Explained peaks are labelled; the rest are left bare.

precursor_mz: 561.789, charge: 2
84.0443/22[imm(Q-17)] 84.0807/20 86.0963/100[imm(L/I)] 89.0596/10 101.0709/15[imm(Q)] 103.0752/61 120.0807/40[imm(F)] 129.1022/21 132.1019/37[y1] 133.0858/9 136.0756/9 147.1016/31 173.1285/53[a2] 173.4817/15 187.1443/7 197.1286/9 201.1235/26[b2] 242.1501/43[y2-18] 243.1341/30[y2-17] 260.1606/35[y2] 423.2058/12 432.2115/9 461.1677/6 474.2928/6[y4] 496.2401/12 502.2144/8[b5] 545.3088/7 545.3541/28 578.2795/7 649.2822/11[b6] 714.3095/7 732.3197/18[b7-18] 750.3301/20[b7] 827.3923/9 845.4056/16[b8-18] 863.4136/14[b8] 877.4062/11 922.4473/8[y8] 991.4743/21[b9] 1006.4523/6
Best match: SLADDFTIQL - almost certain
Mods: none; Formula: C50H79N11O18; From protein: FRAS1-related extracellular matrix protein 1 (FREM1, Q5H8C1); Position in protein: 1244-1253; Measured neutral mass: 1121.563 Da; Residues whose order the peaks leave open: S1-L2, A3-D5

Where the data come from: In terms of species, the sample is from Homo sapiens. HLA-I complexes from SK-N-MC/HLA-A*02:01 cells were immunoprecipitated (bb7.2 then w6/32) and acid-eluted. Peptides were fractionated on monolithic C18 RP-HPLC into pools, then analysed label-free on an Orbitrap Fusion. The sample: run type: fraction series; strain: SK-N-MC expressing HLA-A*02:01; material: cells; health: Ewing sarcoma; treatment: interferon gamma; dose: 100 IU/mL; time: 24 h; extract: HLA class I peptides (bb7.2 immunoprecipitation); fraction: 3. The samples were not digested with a protease. Setup: Orbitrap Fusion, HCD.